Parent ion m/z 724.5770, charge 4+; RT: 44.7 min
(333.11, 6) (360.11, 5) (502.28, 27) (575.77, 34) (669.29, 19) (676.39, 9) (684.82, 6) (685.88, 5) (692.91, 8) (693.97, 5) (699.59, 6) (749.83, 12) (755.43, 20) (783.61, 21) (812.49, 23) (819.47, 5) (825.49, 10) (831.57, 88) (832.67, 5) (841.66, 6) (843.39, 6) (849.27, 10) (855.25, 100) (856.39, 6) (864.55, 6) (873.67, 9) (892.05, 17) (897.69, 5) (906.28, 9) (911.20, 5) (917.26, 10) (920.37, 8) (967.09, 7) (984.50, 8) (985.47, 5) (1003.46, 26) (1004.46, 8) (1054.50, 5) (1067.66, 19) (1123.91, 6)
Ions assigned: y6 at 676.39; y8 at 906.28; y9 at 1003.46; y9^2 at 502.28; y10^2 at 575.77; y13^2 at 755.43; y14^2 at 819.47; y17^2 at 967.09; y19^2 at 1067.66; y20^2 at 1123.91; y20^3 at 749.83; y21^3 at 783.61; y22^3 at 812.49; y23^3 at 831.57; b3 at 333.11; b17^2 at 873.67; b14-H2O^2 at 684.82; b17-H2O^2 at 864.55; b9 or y24-H2O^3 at 849.27; y15^2 or y24^3 at 855.25; y9 iso1 at 1004.46
Sequence: M[Oxidation]GQAGSTISNSHAQPFDFPDDSQN[Deamidated]AKK
Assignment confidence: 0.70
Other candidates: M[Oxidation]GQAGSTISNSHAQPFDFPDDSQ[Deamidated]NAKK, 0.25
The fragments leave the site open.
Protein: Gap junction alpha-1 protein (Gja1, P23242)
Precursor neutral mass: 2894.279 Da

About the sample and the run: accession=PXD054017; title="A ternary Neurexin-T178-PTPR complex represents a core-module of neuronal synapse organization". The study covers Mus musculus and Rattus norvegicus. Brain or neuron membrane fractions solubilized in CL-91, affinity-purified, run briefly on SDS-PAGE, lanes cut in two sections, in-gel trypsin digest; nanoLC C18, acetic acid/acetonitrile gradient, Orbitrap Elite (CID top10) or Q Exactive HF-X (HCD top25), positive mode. The sample: material: brain membrane fraction; treatment: affinity purification with anti-NXPH3; method: Orbitrap Elite, CID top10. Enzyme: trypsin. Fragmentation technique: CID. Fragments were measured at unit resolution, so match them within 0.5 m/z.